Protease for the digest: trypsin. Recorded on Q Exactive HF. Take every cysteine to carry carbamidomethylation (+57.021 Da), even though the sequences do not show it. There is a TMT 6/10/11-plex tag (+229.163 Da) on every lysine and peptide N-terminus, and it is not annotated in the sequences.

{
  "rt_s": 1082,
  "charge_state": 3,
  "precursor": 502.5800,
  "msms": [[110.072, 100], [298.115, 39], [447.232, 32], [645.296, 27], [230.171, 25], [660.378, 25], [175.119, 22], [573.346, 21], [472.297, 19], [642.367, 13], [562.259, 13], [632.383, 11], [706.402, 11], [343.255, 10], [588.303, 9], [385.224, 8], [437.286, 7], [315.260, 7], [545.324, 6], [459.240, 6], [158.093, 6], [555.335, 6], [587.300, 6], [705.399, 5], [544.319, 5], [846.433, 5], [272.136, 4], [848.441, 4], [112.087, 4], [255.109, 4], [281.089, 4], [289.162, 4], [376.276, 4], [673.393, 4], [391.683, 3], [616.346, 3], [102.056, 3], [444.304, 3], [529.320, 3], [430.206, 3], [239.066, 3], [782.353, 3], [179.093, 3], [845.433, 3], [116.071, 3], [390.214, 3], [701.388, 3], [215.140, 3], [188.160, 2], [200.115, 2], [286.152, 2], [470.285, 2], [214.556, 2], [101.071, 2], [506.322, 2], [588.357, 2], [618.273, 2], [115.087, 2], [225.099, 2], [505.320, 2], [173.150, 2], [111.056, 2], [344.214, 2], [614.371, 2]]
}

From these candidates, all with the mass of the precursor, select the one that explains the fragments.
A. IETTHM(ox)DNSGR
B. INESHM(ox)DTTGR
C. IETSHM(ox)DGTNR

Option C: IETSHM(ox)DGTNR.

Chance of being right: 99%
What each peak is:
| m/z | ion |
|---|---|
| 110.072 | imm(H) |
| 447.232 | y4 |
| 645.296 | y6-CH4SO |
| 230.171 | intact tag |
| 660.378 | b4 |
| 175.119 | y1 |
| 573.346 | b3 |
| 472.297 | b2 |
| 642.367 | b4-H2O |
| 562.259 | y5 |
| 632.383 | a4 |
| 343.255 | b1 |
| 315.260 | a1 |
| 158.093 | y1-NH3 |
| 555.335 | b3-H2O |
| 272.136 | y2-NH3 |
| 112.087 | imm(R-NH3) |
| 289.162 | y2 |
| 102.056 | imm(E) |
| 444.304 | a2 |
| 430.206 | y4-NH3 |
| 782.353 | y7-CH4SO |
| 390.214 | y3 |
| 225.099 | SH internal |